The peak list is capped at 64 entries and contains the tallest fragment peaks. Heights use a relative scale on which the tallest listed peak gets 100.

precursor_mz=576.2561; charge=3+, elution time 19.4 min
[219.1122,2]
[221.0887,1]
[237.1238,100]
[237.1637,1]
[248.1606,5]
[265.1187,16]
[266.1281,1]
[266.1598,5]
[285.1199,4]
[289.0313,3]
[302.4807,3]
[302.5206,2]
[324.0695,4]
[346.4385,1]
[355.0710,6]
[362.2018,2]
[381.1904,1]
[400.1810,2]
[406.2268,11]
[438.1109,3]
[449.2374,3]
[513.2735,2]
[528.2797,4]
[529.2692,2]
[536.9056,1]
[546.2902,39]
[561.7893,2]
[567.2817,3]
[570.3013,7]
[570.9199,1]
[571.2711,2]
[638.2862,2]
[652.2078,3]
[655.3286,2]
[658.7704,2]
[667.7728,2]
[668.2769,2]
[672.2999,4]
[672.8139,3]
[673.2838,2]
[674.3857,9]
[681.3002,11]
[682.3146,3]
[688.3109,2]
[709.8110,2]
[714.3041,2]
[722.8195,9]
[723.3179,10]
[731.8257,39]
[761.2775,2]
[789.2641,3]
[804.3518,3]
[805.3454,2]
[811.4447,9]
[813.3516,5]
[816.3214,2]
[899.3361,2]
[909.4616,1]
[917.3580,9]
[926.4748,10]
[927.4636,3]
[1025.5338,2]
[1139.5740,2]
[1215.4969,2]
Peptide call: TYTC[+119.0041]NVDHKPSNTK
Confidence in the match: high, 90%
Modified residues: cysteinylation on C4
Chemical formula: C70H111N21O26S2
Calculated monoisotopic mass: 1725.7451 Da
Mass error: +0.8 ppm
Bond coverage: 12 of 13
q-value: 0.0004
Measured neutral mass: 1725.746 Da
Residues the ladder does not order: T13-K14
Assigned peaks: 237.1238 a2, 248.1606 y2, 265.1187 b2, 266.1598 int(HK), 324.0695 int(TC[+119.0041]), 362.2018 y3, 381.1904 int(DHK), 400.1810 int(PSNT), 406.2268 y7++, 438.1109 int(TC[+119.0041]N), 449.2374 y4, 513.2735 y9++, 528.2797 y5-H2O, 529.2692 y5-NH3, 546.2902 y5, 561.7893 y10-NH3++, 570.3013 y10++, 672.2999 y11-H2O++, 674.3857 y6, 681.3002 y11++, 722.8195 y12-H2O++, 723.3179 y12-NH3++, 731.8257 y12++, 804.3518 y13-H2O++, 811.4447 y7, 813.3516 y13++, 926.4748 y8, 1025.5338 y9, 1139.5740 y10

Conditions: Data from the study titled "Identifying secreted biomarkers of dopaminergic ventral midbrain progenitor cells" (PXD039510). Sample species: Homo sapiens. Recorded for this sample: method: label-free LC-MS/MS, Q Exactive HF-X. Digest: trypsin. The peptide ions were fragmented by HCD.